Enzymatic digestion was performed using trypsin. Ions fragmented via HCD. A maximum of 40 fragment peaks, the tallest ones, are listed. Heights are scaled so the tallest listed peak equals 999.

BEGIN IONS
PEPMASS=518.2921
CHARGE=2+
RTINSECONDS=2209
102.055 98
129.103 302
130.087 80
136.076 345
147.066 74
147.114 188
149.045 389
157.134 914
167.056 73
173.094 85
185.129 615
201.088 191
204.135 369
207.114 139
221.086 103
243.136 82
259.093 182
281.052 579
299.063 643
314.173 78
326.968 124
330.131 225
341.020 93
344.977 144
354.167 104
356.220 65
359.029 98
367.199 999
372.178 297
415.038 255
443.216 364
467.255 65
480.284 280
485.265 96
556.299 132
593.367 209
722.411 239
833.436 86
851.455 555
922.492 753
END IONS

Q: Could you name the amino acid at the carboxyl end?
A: Lysine, written K.

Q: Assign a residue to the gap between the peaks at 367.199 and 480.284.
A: It works out to 113.085, which fits leucine or isoleucine (L/I) (residue mass 113.084).

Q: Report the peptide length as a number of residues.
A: A total of 9 residues.

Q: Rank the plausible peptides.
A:
1. IAEELIYGK - firm, 99%

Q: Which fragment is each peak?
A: {"y1": 147.11, "y2": 204.14, "y3": 367.20, "y4": 480.28, "y5": 593.37, "y6": 722.41, "y7": 851.46, "y8": 922.49, "b2": 185.13, "b3": 314.17, "b4": 443.22, "b5": 556.30, "y1-H2O": 129.10, "y1-NH3": 130.09, "y7-H2O": 833.44, "a2": 157.13, "int AE-CO": 173.09, "int AE": 201.09, "int EL": 243.14, "int EE": 259.09, "int AEE": 330.13, "int EEL-H2O": 354.17, "int ELI": 356.22, "int EEL": 372.18, "int EELI": 485.27, "imm E": 102.06, "imm Y": 136.08}

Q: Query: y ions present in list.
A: y1, y2, y3, y4, y5, y6, y7 and y8.

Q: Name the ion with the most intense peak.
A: The ion y3 gives the peak at m/z 367.199; it corresponds to the last 3 residues (YGK), charge 1+.

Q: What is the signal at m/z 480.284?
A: m/z 480.284 is due to y4, that is, the last 4 residues (IYGK), charge 1+.

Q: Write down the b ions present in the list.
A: b2, b3, b4 and b5.